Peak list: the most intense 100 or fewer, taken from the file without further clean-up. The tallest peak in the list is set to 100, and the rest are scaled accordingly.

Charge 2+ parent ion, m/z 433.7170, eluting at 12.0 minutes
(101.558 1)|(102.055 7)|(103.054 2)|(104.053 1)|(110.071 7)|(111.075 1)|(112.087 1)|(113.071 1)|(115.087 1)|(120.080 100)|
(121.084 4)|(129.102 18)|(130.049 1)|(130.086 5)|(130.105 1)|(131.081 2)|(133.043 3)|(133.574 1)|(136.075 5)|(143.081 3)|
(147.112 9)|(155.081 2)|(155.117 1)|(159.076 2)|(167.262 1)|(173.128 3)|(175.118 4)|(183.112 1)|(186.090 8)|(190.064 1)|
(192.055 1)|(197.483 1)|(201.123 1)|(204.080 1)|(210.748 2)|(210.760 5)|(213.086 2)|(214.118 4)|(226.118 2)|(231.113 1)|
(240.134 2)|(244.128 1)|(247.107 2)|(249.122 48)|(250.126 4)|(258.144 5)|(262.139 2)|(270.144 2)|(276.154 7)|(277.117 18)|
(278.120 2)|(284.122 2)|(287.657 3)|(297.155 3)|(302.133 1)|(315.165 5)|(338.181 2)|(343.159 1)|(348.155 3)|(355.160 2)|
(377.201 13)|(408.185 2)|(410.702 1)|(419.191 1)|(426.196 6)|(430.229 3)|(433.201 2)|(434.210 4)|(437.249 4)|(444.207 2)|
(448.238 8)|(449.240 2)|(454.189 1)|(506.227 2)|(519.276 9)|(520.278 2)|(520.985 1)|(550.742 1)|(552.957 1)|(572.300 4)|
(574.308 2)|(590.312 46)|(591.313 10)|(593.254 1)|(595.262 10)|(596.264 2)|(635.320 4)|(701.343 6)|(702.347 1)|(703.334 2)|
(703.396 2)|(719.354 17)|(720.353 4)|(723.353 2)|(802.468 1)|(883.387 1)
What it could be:
  FEAAATEK: 0.99
PTMs: none; Molecular formula: C38H59N9O14; Calculated monoisotopic mass: 865.4181 Da; Precursor mass error: +1.5 ppm; Explained intensity: 74%; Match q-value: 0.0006; Source protein: Uncharacterized protein LOC116290139 (LOC116290139, A0A6P8H980); Neutral mass: 865.419 Da; Order not shown by the fragments: none
Peak labels: 120.080 F immonium | 249.122 a2 | 590.312 y6 | 129.102 y1-H2O | 277.117 b2 | 719.354 y7 | 377.201 y3 | 591.313 y6 isotope | 519.276 y5 | 147.112 y1 | 448.238 y4 | 102.055 E immonium | 276.154 y2 | 701.343 y7-H2O | 258.144 y2-H2O | 130.086 y1-NH3 | 315.165 internal AAAT | 720.353 y7 isotope | 572.300 y6-H2O | 121.084 F immonium isotope | 250.126 a2 isotope | 214.118 internal AAA | 430.229 y4-H2O | 348.155 b3 | 143.081 internal AA | 449.240 y4 isotope | 226.118 internal AAT-H2O | 520.278 y5 isotope | 284.122 internal ATE-H2O | 278.120 b2 isotope | 244.128 internal AAT | 115.087 internal AA-CO | 702.347 y7-H2O isotope | 302.133 internal ATE | 343.159 internal EAAA | 419.191 b4 | 130.105 y1-H2O isotope

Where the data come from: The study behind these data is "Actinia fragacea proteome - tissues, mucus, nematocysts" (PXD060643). Sampled organism(s): Actinia fragacea. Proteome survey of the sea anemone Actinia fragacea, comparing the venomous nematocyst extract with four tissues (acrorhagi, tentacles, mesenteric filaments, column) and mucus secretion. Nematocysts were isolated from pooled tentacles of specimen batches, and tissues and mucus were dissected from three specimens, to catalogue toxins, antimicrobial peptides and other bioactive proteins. Sample details: extract: SDT buffer protein extract, trypsin digest. Digestion was done with trypsin. Instrument = Q Exactive HF.